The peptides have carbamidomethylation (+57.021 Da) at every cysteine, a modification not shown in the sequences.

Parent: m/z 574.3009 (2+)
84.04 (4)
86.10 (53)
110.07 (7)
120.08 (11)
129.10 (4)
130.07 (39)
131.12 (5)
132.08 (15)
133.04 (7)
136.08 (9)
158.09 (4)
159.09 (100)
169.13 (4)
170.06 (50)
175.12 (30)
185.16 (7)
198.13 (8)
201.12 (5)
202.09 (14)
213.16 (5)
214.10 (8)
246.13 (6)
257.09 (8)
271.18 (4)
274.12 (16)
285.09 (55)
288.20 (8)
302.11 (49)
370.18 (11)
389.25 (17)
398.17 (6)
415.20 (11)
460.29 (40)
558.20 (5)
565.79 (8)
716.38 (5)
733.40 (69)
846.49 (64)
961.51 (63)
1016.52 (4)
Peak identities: 175.12 -> y(1) +R, 288.20 -> y(2) +L, 389.25 -> y(3) +T, 460.29 -> y(4) +A, 733.40 -> y(6) +CL, 846.49 -> y(7) +L, 961.51 -> y(8) +D, 302.11 -> b(2) +WD, 415.20 -> b(3) +L, 158.09 -> y(1)-NH3, 271.18 -> y(2)-NH3, 716.38 -> y(6)-NH3, 274.12 -> a(2), 565.79 -> precursor-NH3^2+, 86.10 -> immonium L/I, 133.04 -> immonium C(cam), 159.09 -> immonium W
Peptide call: WDLCLATLR
Est. probability: 99%
Mods: only the fixed ones | Calculated monoisotopic mass: 1146.5856 Da | Precursor mass error: +1.5 ppm | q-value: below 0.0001 | Protein match: [acyl-carrier-protein] S-malonyltransferase (FRAAL5668, Q0RE14) | Neutral mass: 1146.587 Da

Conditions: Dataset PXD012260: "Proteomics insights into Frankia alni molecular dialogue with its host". This one is from Frankia alni ACN14a. Conditions of this sample: strain: ACN14a. For digestion, trypsin was used. Mass spectrometer used: Q Exactive.